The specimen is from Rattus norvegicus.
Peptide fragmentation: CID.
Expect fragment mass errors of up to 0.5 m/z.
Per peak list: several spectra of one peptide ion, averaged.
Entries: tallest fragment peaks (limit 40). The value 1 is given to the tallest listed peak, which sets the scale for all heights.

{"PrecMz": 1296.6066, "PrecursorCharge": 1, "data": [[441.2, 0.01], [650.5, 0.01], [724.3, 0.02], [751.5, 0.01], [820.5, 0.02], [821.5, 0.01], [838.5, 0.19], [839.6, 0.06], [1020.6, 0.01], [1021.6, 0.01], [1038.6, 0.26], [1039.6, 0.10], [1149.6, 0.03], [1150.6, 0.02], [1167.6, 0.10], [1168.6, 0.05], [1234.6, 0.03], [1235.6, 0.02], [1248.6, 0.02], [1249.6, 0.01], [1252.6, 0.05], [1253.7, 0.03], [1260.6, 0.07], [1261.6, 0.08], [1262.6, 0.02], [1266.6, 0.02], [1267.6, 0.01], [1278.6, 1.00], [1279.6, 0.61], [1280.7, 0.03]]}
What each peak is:
ion	m/z
precursor-H2O+	1278.6
y9+	1038.6
y7+	838.5
y9+ 13C	1039.6
y10+	1167.6
y7+ 13C	839.6
y10+ 13C	1168.6
Top candidate: EEAESTLQSFR
Match probability: 99%
Molecular formula: C54H85N15O22
Calculated mass: 1295.5994 Da
Share of listed intensity explained: 60%
Cleavages seen: 3 of 10
Protein: Vimentin (Vim, P31000)
Residues: 197-207
Protein's organism: Rattus norvegicus